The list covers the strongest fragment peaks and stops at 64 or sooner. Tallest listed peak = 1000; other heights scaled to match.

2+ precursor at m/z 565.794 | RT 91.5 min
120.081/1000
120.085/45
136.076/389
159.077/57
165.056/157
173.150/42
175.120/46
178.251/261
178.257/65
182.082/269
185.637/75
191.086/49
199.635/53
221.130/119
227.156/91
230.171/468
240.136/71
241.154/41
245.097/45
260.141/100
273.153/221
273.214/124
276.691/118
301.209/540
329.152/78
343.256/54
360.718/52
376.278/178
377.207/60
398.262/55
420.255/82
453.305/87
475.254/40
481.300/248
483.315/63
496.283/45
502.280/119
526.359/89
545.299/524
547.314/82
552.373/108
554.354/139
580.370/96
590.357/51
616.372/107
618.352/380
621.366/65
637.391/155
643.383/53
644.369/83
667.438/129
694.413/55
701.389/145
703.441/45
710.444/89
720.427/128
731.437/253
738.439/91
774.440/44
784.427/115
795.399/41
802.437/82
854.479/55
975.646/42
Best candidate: [TMT6plex]-APM[Oxidation]VGTFY
Est. probability: 0.99
Mods: a TMT 6/10/11-plex tag on the N-terminus and oxidation on M3; Share of listed intensity explained: 52%; Bonds covered: 7 of 7; Species: Desulfitobacterium hafniense; Precursor neutral mass: 1129.573 Da; Order taken from the database: none
Peak annotations: 120.081 imm(F); 136.076 imm(Y); 182.082 y1; 230.171 intact tag; 273.214 a1; 301.209 b1; 329.152 y2; 398.262 b2; 481.300 b3-CH4SO; 545.299 b3; 580.370 b4-CH4SO; 616.372 a4; 637.391 b5-CH4SO; 644.369 b4; 701.389 b5; 738.439 b6-CH4SO; 774.440 a6; 784.427 b6-H2O; 802.437 b6

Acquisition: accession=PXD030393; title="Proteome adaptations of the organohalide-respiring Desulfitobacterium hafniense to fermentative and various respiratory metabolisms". The sample analysed here came from Desulfitobacterium hafniense DCB-2. Experimental condition: strain: DCB-2; material: cells; extract: OFF-Gel peptide fraction; fraction: 06. Enzymatic digestion was performed using trypsin. Data were collected with HCD fragmentation on Orbitrap Fusion Lumos.